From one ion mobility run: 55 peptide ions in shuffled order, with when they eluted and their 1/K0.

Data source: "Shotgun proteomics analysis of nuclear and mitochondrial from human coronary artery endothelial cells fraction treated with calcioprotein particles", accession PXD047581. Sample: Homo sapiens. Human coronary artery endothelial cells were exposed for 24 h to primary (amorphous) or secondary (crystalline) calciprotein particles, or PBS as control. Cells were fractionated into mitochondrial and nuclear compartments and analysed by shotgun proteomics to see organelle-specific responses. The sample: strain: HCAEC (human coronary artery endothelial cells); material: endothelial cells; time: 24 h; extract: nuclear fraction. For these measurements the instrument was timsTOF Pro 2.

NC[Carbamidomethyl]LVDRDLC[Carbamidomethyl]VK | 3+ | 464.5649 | 17.4 min | 0.760
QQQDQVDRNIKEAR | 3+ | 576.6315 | 8.0 min | 0.833
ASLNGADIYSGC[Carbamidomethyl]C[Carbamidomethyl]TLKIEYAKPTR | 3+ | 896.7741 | 29.0 min | 1.110
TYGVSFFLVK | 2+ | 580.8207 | 42.5 min | 0.889
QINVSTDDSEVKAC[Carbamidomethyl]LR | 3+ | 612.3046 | 20.6 min | 0.873
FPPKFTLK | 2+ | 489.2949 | 23.1 min | 0.824
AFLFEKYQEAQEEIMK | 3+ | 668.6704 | 38.2 min | 0.910
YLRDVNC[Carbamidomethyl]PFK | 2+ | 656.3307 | 17.3 min | 0.943
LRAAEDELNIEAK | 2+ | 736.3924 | 8.4 min | 1.069
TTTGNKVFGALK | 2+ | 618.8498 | 14.5 min | 0.938
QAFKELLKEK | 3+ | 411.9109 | 13.1 min | 0.714
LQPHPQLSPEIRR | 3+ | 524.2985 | 13.9 min | 0.811
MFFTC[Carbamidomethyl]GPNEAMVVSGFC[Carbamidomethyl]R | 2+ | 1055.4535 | 44.9 min | 1.168
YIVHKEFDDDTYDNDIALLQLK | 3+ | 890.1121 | 39.2 min | 0.990
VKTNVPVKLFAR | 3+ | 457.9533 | 19.6 min | 0.786
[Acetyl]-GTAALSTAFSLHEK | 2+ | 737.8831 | 32.6 min | 1.048
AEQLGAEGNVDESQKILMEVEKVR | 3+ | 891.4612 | 36.7 min | 1.096
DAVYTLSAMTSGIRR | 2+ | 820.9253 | 33.1 min | 1.123
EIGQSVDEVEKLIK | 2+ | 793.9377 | 34.6 min | 1.083
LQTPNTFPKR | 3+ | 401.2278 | 12.9 min | 0.732
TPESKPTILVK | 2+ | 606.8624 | 13.0 min | 0.945
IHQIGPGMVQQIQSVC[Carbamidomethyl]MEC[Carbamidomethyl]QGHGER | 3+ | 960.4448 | 28.6 min | 1.077
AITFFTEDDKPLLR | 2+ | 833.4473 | 37.6 min | 1.104
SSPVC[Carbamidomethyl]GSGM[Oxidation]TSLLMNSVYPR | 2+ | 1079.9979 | 35.7 min | 1.198
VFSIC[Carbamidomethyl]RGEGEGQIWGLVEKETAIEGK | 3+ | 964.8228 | 42.8 min | 1.052
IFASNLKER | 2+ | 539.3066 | 11.4 min | 0.908
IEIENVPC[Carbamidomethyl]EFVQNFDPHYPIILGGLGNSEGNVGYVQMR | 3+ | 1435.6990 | 51.7 min | 1.218
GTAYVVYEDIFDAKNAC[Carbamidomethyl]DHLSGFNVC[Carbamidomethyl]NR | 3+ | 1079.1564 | 42.9 min | 1.092
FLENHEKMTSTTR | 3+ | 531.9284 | 9.4 min | 0.805
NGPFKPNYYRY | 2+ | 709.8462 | 17.1 min | 0.967
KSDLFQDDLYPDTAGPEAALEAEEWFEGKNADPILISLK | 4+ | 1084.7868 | 51.9 min | 0.987
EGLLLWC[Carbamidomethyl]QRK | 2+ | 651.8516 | 26.9 min | 0.963
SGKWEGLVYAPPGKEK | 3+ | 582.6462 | 19.1 min | 0.882
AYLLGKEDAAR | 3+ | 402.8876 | 12.8 min | 0.764
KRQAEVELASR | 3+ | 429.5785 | 7.7 min | 0.731
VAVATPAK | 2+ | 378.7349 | 9.0 min | 0.724
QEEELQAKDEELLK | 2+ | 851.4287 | 19.3 min | 1.113
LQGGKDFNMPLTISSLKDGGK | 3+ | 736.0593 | 31.8 min | 0.986
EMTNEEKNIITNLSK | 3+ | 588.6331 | 25.3 min | 0.839
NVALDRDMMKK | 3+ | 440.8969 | 11.4 min | 0.712
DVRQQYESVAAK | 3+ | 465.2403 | 12.4 min | 0.748
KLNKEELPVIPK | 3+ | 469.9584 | 17.0 min | 0.845
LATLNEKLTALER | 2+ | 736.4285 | 26.1 min | 1.027
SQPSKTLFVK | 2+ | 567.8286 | 11.7 min | 0.890
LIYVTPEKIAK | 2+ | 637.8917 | 21.8 min | 1.003
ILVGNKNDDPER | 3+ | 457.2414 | 9.7 min | 0.739
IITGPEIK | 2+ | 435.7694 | 16.9 min | 0.767
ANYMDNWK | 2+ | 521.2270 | 18.0 min | 0.832
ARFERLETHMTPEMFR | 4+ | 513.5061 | 23.9 min | 0.835
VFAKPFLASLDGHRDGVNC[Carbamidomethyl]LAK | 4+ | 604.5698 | 29.2 min | 0.890
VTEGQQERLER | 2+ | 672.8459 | 7.8 min | 0.947
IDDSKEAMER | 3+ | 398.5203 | 8.0 min | 0.734
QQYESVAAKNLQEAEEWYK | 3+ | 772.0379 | 33.1 min | 0.936
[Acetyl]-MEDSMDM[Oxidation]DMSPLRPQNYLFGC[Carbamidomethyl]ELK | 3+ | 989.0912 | 49.4 min | 1.031
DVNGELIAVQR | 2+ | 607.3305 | 24.6 min | 0.928